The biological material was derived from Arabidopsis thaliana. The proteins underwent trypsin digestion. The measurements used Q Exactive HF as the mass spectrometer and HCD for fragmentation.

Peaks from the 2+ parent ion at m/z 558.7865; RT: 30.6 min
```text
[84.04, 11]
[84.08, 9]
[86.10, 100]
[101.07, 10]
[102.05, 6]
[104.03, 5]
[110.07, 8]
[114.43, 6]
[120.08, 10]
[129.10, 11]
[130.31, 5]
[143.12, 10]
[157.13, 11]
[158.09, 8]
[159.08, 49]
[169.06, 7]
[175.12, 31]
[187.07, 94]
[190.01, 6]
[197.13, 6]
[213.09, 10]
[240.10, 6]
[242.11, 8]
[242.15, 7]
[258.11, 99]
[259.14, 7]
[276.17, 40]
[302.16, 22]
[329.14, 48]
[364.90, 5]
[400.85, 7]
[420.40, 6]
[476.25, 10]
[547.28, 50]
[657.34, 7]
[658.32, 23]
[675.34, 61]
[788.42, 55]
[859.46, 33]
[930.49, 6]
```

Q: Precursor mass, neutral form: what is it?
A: 1115.558 Da, found by subtracting 1.00728 from the m/z and multiplying the difference by 2.

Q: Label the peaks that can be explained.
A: 84.04 (E-H2O immonium), 86.10 (L/I immonium), 101.07 (Q immonium), 102.05 (E immonium), 158.09 (y1-NH3), 159.08 (a2), 169.06 (b2-H2O), 175.12 (y1), 187.07 (b2), 240.10 (b3-H2O), 242.15 (int. IQ), 258.11 (b3), 259.14 (y2-NH3), 276.17 (y2), 329.14 (b4), 476.25 (y4), 547.28 (y5), 657.34 (y6-H2O), 658.32 (y6-NH3), 675.34 (y6), 788.42 (y7), 859.46 (y8)

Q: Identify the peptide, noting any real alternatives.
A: {"DAAAIQAAETR": 0.99}

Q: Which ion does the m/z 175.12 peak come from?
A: It is y1 at m/z 175.12: the last residue (R), charge 1+.

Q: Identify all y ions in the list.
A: y1, y2, y4, y5, y6, y7 and y8.